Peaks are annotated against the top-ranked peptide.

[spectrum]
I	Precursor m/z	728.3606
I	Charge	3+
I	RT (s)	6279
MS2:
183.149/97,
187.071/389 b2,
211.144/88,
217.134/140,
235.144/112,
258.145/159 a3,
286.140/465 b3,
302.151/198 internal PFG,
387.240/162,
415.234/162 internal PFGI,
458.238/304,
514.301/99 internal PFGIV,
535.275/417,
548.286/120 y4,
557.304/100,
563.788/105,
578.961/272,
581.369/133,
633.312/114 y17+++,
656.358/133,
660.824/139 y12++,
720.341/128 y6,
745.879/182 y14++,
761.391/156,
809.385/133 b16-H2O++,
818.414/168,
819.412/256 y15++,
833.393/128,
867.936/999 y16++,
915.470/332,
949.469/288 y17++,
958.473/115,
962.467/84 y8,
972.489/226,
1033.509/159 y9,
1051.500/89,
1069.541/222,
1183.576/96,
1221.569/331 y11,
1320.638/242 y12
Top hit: GEVYPFGIVGMANKGDC[+57.0215]LQK 99%
Modifications: carbamidomethylation on C17; Calculated monoisotopic mass: 2182.0551 Da; Intensity explained: 56%; Backbone bonds with an ion: 11 of 19; Protein match: Cold shock domain-containing protein E1 (CSDE1, O75534); Protein's organism: Homo sapiens; Residues the ladder does not order: G1-E2, G7-I8, G10-M11, N13-K14, G15-D16, C17-K20

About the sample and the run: Organism: Homo sapiens. Digestion was done with trypsin. Frag. method: HCD.